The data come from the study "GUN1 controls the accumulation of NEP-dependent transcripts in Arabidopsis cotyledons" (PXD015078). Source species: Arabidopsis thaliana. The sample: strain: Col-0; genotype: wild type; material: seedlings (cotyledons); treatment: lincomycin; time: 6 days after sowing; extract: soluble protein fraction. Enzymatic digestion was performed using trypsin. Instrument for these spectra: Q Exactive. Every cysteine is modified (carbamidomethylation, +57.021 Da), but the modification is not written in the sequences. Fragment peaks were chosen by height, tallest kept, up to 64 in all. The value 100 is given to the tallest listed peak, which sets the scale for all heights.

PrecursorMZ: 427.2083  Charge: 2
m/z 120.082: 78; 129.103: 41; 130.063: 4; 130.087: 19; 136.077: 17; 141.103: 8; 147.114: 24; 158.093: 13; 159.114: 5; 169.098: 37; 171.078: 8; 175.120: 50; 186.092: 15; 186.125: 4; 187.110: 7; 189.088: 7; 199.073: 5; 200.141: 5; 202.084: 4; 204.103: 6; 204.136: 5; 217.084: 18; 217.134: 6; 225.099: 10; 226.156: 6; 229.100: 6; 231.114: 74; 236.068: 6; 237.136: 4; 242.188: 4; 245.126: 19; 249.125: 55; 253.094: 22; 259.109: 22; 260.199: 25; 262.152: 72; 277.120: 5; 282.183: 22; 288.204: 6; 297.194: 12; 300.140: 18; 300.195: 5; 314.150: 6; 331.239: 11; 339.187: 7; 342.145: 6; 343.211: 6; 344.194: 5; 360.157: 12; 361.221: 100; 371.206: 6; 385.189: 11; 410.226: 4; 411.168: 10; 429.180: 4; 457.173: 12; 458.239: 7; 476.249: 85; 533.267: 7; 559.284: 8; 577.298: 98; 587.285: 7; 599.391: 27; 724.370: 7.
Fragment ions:
y1 175.12
y2 262.15
y3 361.22
y4 476.25
y5 577.30
y6 724.37
b2 277.12
y1-NH3 158.09
y2-NH3 245.13
y3-H2O 343.21
y3-NH3 344.19
y4-H2O 458.24
y5-H2O 559.28
b2-H2O 259.11
b3-H2O 360.16
a2 249.13
int VS-CO 159.11
int VS-H2O 169.10
int VS 187.11
int TD-CO 189.09
int TD-H2O 199.07
int TD 217.08
immonium F 120.08
Ranking: {"EFTDVSR": 0.99}
Calculated monoisotopic mass: 852.3977 Da; Error: +5.0 ppm; Share of listed intensity explained: 59%; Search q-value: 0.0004; Measured neutral mass: 852.402 Da